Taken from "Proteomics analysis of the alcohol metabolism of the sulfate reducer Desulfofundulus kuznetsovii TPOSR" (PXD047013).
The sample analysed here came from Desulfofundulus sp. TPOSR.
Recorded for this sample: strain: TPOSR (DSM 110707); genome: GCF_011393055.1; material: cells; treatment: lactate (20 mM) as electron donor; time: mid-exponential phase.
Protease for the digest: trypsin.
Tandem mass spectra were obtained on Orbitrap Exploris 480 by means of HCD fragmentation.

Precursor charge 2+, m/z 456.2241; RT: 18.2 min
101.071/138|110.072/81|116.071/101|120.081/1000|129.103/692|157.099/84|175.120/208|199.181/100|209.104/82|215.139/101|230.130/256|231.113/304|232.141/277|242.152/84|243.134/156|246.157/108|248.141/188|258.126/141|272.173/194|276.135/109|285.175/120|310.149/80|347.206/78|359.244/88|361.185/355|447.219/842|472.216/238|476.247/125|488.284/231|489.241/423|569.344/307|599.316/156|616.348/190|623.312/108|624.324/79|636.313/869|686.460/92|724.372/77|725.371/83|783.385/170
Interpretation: QFFQEGR
Confidence: 99%
Alternative assignments: none found
Modifications: none; Monoisotopic mass: 910.4297 Da; Intensity explained: 55%; Backbone bonds with an ion: 6 of 6; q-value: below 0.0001; Protein match: Putative ABC transport system ATP-binding protein (SAMN02745219_00156, A0A1M6AI33); Precursor neutral mass: 910.434 Da
Peak annotations:
- a1, 101.071
- F immonium, 120.081
- y1, 175.120
- y2, 232.141
- a2, 248.141
- b2-H2O, 258.126
- b2, 276.135
- y5-NH3(2+), 310.149
- y3, 361.185
- parent-H2O(2+), 447.219
- y4-NH3, 472.216
- y4, 489.241
- y5, 636.313
- y6, 783.385